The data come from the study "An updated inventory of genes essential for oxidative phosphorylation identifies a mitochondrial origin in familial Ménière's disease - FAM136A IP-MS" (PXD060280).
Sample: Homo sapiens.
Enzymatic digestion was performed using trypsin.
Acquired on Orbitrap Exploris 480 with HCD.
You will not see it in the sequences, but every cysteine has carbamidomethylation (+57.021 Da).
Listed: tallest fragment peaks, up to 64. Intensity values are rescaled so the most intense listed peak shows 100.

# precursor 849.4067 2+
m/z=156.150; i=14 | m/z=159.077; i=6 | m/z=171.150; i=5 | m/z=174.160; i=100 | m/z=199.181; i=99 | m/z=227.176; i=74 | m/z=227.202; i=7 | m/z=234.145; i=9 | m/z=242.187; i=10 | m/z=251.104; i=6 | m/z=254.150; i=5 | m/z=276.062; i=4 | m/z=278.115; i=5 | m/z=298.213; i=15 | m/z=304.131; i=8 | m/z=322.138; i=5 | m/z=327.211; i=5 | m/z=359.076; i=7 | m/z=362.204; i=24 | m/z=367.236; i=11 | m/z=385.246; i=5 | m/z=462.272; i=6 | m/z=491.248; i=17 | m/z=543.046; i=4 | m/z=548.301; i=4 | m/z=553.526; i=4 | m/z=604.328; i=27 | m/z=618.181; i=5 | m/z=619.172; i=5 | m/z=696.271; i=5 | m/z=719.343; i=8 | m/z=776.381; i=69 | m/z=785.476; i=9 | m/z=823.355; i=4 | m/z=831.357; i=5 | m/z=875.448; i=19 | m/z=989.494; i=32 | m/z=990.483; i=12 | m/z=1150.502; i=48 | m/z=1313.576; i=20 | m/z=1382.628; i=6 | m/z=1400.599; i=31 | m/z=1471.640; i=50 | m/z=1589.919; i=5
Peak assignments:
ion	m/z
y2	234.145
y4	362.204
y5	491.248
y6	604.328
y8	776.381
y9	875.448
y10	990.483
y11	1150.502
y12	1313.576
y13	1400.599
y14	1471.640
b2	227.176
b3	298.213
b4	385.246
b5	548.301
b7	823.355
b4-18	367.236
a2	199.181
int(AS)	159.077
int(SY)	251.104
int(ASY-18)	304.131
int(ASY)	322.138
Sequence: LIASYCN[+0.9840]VGDIEGASK
ID confidence: secure, 99%
Modifications: deamidation on N7
Formula: C72H116N18O27S
Theoretical neutral mass: 1696.7978 Da
Mass error: +0.6 ppm
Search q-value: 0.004
From protein: Leucine-rich PPR motif-containing protein, mitochondrial (LRPPRC, P42704)
Residues: 203-218
Protein's organism: Homo sapiens
Precursor neutral mass: 1696.799 Da
Residues the ladder does not order: G9-D10, G13-A14, S15-K16